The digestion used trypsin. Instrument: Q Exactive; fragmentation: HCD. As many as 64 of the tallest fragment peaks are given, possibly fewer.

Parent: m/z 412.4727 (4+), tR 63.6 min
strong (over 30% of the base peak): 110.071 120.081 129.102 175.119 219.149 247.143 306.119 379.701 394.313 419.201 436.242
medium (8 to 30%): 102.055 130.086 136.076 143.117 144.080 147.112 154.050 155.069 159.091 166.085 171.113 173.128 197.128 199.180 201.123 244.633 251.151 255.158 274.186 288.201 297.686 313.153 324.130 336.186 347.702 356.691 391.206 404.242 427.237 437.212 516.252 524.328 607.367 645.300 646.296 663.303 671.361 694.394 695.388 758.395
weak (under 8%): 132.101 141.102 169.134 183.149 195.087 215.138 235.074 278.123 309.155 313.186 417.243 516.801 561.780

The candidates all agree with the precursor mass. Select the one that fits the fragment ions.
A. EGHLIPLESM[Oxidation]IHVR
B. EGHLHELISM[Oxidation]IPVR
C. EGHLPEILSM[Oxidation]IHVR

Chosen: C (EGHLPEILSM[Oxidation]IHVR).

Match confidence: 0.99
Peak labels: 175.12: y1, 274.19: y2, 524.33: y4, 671.36: y5, 336.19: y5(2+), 758.40: y6, 379.70: y6(2+), 436.24: y7(2+), 324.13: b3, 437.21: b4, 663.30: b6, 607.37: y5-64, 694.39: y6-64, 347.70: y6-64(2+), 404.24: y7-64(2+), 427.24: y7-18(2+), 306.12: b3-18, 419.20: b4-18, 516.25: b5-18, 645.30: b6-18, 102.06: a1, 110.07: imm H